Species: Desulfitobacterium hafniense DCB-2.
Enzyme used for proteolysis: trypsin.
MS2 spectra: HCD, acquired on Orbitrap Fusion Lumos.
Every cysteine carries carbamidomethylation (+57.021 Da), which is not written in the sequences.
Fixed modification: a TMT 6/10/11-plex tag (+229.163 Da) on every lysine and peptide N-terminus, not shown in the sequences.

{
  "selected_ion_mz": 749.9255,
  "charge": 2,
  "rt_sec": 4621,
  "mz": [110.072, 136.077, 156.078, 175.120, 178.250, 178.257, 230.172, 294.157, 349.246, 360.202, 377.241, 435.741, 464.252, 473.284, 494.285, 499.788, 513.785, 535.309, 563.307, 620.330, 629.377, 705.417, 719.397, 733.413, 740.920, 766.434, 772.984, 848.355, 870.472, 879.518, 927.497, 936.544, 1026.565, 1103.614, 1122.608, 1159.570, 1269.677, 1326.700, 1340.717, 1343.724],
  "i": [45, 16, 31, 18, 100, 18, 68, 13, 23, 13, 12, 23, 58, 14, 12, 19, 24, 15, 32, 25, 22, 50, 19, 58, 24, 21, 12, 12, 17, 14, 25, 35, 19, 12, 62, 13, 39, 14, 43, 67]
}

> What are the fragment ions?
immonium H = 110.072; y1 = 175.120; tag ion = 230.172; int. HGV = 294.157; a1 = 349.246; y3 = 360.202; b1 = 377.241; b6^2 = 435.741; b7^2 = 464.252; y4 = 473.284; b8^2 = 513.785; a3 = 535.309; b3 = 563.307; b4 = 620.330; y6 = 629.377; a5 = 705.417; b5 = 733.413; precursor-H2O^2 = 740.920; y7 = 766.434; b6 = 870.472; y8 = 879.518; b7 = 927.497; y9 = 936.544; b8 = 1026.565; y11 = 1122.608

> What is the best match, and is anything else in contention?
FGEGLHGVIQGR, 0.99

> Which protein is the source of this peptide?
Glycogen synthase (glgA, B8G1G3), residues 228 to 239.